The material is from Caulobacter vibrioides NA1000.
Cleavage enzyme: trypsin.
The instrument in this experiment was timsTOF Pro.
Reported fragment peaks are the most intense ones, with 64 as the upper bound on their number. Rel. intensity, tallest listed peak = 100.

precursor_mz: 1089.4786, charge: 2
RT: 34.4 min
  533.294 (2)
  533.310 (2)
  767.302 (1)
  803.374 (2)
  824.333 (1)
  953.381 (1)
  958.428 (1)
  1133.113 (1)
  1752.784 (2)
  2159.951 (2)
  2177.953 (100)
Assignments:
* 533.310 = y_5
* 767.302 = b_6
* 803.374 = y_16++
* 824.333 = b_7
* 953.381 = b_8
* 958.428 = y_18++
* 1752.784 = y_17
* 2177.953 = parent
Putative IDs:
1) FDYFGHGESSGAFQDGTISR | 90%
Precursor error: -1.1 ppm; Bond coverage: 7 of 19; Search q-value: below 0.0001; Organism: Caulobacter vibrioides; Precursor neutral mass: 2176.943 Da; Residues the ladder does not order: F1-D2, G5-H6, S9-D15, G16-R20